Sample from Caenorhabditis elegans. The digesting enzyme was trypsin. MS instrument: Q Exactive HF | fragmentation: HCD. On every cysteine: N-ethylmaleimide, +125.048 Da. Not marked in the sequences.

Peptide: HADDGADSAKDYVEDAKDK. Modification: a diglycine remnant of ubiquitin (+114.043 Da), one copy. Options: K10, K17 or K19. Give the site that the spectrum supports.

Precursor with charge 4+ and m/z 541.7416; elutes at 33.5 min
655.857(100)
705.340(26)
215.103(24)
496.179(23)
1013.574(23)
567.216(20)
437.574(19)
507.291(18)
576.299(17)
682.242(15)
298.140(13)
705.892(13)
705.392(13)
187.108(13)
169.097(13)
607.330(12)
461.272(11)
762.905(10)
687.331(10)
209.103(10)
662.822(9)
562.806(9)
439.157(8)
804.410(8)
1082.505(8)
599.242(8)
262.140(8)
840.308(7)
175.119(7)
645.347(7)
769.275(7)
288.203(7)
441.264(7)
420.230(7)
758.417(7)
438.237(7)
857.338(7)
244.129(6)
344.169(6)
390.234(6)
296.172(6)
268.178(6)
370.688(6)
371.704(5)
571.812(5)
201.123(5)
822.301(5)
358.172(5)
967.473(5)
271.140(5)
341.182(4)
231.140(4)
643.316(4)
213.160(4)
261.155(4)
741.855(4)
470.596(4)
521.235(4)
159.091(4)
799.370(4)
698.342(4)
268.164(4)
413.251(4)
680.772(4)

The modified residue is K10: HADDGADSAK(+114.04)DYVEDAKDK. The signal assigned to y4 at 461.272, y5 at 576.299 and y6 at 705.340 is compatible with K10 and not with K17. K10, not K19, is consistent with y4 at 461.272, y5 at 576.299 and y6 at 705.340.

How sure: 99%
Ions assigned:
187.108,y3-17^2+
209.103,b2
231.140,y4^2+
244.129,y2-18
262.140,y2
344.169,y6-18^2+
390.234,y3
439.157,b4
461.272,y4
496.179,b5
521.235,internal K(+114.04)DY
567.216,b6
576.299,y5
599.242,b11^2+
662.822,y10^2+
680.772,b12^2+
682.242,b7
687.331,y6-18
698.342,y11^2+
705.340,y6
741.855,y12^2+
769.275,b8
799.370,y13^2+
804.410,y7
822.301,b9-18
840.308,b9
967.473,y8
1082.505,y9